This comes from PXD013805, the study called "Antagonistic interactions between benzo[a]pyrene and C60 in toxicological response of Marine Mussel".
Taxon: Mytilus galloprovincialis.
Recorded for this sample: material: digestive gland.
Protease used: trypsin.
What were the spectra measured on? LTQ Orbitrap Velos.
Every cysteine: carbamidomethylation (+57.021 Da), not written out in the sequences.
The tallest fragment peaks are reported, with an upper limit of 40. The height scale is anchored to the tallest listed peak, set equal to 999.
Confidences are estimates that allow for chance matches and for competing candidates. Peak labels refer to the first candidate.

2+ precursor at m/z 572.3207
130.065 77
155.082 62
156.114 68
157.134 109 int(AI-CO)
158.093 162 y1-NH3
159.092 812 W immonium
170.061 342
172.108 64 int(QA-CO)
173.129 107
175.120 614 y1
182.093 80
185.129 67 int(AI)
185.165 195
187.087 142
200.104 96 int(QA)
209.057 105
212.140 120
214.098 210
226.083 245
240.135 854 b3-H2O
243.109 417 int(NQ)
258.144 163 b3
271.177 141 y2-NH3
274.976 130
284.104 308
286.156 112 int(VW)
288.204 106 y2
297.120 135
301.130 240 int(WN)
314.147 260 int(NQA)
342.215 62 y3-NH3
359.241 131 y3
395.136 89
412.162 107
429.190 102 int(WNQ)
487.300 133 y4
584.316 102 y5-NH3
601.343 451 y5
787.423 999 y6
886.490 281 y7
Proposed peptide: GSLVWNQAIR, confident, 99%
Mods: none | Formula: C51H82N16O14 | Monoisotopic mass: 1142.6196 Da | Mass error: +6.3 ppm | Intensity explained: 72% | Backbone bonds with an ion: 7 of 9 | Species: Mytilus galloprovincialis | Observed mass: 1142.627 Da | Order not fixed by the main ion series: G1-L3